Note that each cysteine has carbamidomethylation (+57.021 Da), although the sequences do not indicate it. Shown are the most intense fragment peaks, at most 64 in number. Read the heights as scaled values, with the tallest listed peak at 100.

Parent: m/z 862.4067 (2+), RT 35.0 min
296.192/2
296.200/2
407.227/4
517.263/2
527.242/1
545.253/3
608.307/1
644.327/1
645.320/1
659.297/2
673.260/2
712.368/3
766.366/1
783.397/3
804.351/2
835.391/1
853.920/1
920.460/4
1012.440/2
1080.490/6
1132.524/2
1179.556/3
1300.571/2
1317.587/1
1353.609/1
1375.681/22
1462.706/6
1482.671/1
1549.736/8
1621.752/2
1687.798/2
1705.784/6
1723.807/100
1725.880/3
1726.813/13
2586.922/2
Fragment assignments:
y3 407.227
a6 517.263
b6-H2O 527.242
b6 545.253
b7 644.327
b13++ 659.297
y6 712.368
y7-NH3 766.366
y7 783.397
b8 804.351
y8 920.460
b10 1012.440
y9 1080.490
y10 1179.556
b13 1317.587
y12 1375.681
y13 1462.706
y14 1549.736
p 1723.807
Proposed sequence: SSSSPVVCHATGFYPK [near certain]
Chemical formula: C76H114N20O24S; Calculated mass: 1722.8036 Da; Precursor mass error: -2.7 ppm; Share of listed intensity explained: 81%; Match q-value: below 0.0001

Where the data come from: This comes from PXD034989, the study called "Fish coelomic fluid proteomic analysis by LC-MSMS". Protein digestion was performed with trypsin. The data come from timsTOF Pro.